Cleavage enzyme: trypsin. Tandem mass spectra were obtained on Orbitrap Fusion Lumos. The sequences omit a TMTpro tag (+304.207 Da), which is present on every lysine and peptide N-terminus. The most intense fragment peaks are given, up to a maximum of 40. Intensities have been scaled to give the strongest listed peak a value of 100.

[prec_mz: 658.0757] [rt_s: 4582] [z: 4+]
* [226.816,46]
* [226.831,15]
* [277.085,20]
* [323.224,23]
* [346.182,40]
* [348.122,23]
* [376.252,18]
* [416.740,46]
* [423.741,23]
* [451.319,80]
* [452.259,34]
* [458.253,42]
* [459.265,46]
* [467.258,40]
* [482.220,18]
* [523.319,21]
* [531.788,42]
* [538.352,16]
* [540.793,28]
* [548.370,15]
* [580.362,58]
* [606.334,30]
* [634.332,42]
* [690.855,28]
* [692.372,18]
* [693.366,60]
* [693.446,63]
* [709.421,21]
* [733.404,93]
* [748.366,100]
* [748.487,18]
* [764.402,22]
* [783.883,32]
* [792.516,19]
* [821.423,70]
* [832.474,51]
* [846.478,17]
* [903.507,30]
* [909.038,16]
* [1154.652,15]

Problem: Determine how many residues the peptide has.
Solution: It has 21 residues.

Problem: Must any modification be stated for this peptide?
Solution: The answer is no.

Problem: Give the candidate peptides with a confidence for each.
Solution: AFVSHSFWNDANQGASFIGNR (prob. 0.99)

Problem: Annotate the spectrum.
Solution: 346.18 is y3, 376.25 is b1, 423.74 is b5^2+, 458.25 is b6-H2O^2+, 459.27 is y4, 467.26 is b6^2+, 523.32 is b2, 531.79 is b7-H2O^2+, 540.79 is b7^2+, 606.33 is y5, 690.86 is b9^2+, 693.37 is y6, 709.42 is b4, 748.37 is b10^2+, 764.40 is y7, 783.88 is b11^2+, 821.42 is y8, 846.48 is b5

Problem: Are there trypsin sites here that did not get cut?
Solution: The peptide contains none.

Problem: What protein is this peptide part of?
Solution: Maltoporin (lamB, Q6MNL8), residues 406 to 426.

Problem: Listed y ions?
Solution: y3, y4, y5, y6, y7 and y8.

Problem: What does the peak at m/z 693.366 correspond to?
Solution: The ion y6 gives the peak at m/z 693.366; it corresponds to the last 6 residues (SFIGNR), charge 1+.